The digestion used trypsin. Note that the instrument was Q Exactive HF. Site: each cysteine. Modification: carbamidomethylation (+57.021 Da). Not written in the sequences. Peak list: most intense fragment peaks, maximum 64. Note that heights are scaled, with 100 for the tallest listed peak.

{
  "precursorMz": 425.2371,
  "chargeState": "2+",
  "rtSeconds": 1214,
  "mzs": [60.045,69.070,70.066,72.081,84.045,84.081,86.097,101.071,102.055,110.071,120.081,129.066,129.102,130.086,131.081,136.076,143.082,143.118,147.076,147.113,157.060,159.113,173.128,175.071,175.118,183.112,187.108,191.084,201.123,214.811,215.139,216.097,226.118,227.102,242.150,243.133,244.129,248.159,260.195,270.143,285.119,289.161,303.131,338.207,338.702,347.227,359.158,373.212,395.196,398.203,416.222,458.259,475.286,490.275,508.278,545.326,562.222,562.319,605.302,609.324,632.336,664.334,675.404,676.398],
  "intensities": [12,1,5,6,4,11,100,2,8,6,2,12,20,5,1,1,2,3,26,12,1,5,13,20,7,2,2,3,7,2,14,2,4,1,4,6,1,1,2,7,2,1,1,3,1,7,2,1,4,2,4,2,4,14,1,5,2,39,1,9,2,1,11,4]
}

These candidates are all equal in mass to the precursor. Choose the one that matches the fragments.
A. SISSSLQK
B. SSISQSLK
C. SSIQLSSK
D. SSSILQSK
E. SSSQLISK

Select B (SSISQSLK).

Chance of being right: 0.99
Peaks accounted for:
60.045: a1
84.045: immonium Q-NH3
84.081: immonium K-NH3
86.097: immonium L/I
101.071: immonium Q
129.102: y1-H2O
130.086: y1-NH3
147.076: a2
147.113: y1
157.060: b2-H2O
173.128: internal-SI-CO
175.071: b2
183.112: internal-SI-H2O
201.123: internal-SI
216.097: internal-SQ
260.195: y2
270.143: b3-H2O
285.119: internal-SQS-H2O
303.131: internal-SQS
338.207: y6²⁺
347.227: y3
373.212: y7-NH3²⁺
458.259: y4-NH3
475.286: y4
562.319: y5
675.404: y6